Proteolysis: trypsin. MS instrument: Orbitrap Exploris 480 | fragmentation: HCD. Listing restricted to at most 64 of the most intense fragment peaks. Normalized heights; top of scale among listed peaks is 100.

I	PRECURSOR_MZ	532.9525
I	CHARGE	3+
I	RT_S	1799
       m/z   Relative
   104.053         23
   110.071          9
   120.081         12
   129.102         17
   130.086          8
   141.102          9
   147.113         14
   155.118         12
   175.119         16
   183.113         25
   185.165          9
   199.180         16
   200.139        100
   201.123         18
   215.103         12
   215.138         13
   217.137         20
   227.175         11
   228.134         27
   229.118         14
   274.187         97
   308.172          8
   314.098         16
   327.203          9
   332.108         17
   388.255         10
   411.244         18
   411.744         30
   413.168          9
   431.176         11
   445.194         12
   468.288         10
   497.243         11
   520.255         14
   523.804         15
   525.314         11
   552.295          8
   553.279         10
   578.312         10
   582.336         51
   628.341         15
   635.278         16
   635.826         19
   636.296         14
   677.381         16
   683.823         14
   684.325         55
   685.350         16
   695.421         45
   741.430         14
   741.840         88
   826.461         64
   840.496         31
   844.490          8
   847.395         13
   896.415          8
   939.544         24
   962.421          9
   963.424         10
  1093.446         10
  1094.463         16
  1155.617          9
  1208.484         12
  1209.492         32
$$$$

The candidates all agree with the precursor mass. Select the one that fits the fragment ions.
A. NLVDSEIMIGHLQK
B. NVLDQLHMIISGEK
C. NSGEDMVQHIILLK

Candidate A: NLVDSEIMIGHLQK. Matching the b and y ions to the spectrum gives 12 for A, 5 for B and 1 for C.

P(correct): 99%
Fragment ions: {"200.139": "a2", "826.461": "y7", "582.336": "y5", "695.421": "y6", "228.134": "b2", "939.544": "y8", "104.053": "Imm-M", "635.826": "y11(2+)", "129.102": "y1-H2O", "332.108": "internal DSE", "314.098": "internal DSE-H2O", "147.113": "y1", "445.194": "internal DSEI", "525.314": "y4", "431.176": "internal VDSE", "388.255": "y3", "578.312": "y10(2+)", "110.071": "Imm-H", "1155.617": "y10", "327.203": "b3", "308.172": "internal IGH", "130.086": "y1-NH3"}